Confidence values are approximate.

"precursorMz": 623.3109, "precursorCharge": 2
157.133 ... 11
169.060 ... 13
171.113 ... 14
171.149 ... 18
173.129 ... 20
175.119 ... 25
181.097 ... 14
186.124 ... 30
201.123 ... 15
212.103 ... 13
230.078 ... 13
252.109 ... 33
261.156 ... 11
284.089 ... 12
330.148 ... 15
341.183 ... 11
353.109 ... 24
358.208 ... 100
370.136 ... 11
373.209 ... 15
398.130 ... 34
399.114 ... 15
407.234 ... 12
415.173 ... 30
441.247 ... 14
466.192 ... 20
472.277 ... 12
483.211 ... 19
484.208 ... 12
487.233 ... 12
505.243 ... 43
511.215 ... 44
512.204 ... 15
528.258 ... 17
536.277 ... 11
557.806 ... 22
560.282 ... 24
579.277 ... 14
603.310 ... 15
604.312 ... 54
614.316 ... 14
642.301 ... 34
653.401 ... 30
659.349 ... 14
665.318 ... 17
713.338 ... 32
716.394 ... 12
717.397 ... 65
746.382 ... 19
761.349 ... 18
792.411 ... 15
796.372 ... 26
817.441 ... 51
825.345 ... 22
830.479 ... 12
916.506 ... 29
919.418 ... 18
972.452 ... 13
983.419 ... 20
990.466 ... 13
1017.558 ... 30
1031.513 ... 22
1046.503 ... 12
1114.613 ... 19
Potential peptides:
#1 EGDNLLVM(ox)PNK (high)
Modifications: oxidation on M8
Chemical formula: C52H88N14O19S
Calculated mass: 1244.6071 Da
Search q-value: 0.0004
Measured neutral mass: 1244.607 Da
Annotated peaks:
| m/z | ion |
|---|---|
| 358.208 | y3 |
| 717.397 | y6 |
| 604.312 | y5 |
| 511.215 | b5-H2O |
| 505.243 | y4 |
| 398.130 | b4-H2O |
| 653.401 | y6-CH4SO |
| 512.204 | b5-NH3 |
| 399.114 | b4-NH3 |
| 441.247 | y4-CH4SO |
| 169.060 | b2-H2O |
| 830.479 | y7 |
| 407.234 | y7-NH3++ |
| 487.233 | y4-H2O |
| 284.089 | b3-H2O |
| 341.183 | y3-NH3 |
| 261.156 | y2 |

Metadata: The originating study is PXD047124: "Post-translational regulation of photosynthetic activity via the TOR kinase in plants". Species of origin: Nicotiana benthamiana. Sample details: material: leaf; treatment: biotin labelling; time: 30 min; extract: streptavidin enrichment of biotinylated proteins. Protease used: trypsin. Instrument: Q Exactive, HCD.